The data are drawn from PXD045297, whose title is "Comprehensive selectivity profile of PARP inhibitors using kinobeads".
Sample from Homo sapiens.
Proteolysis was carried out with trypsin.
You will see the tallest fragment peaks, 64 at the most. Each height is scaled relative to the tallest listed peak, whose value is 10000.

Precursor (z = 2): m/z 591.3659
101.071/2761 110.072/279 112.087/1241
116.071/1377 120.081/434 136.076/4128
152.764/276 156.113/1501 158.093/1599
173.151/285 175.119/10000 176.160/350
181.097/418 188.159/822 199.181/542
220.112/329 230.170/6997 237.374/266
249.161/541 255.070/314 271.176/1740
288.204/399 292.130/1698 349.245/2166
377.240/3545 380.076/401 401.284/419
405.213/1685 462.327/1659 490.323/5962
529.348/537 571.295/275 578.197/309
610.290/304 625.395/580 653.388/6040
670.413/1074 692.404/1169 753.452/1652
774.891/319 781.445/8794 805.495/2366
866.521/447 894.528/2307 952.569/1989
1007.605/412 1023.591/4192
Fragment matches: y1 +R = 175.119, y2 +L = 288.204, y3 +I = 401.284, y4 +Q = 529.348, y5 +Y = 692.404, y6 +L = 805.495, b1 +[TMT6plex]-F = 377.240, b2 +L = 490.323, b3 +Y = 653.388, b4 +Q = 781.445, b5 +I = 894.528, b6 +L = 1007.605, y1-NH3 = 158.093, y2-NH3 = 271.176, a1 = 349.245, a2 = 462.327, a3 = 625.395, a4 = 753.452, int YQ = 292.130, int LYQ = 405.213, immonium Q = 101.071, immonium R-NH3 = 112.087, immonium F = 120.081, immonium Y = 136.076, tag ion = 230.170
Proposed peptides:
#1 [TMT6plex]-FLYQILR (confidence 0.80)
#2 [TMT6plex]-FLYQLLR (confidence 0.15)
Measured neutral mass: 1180.717 Da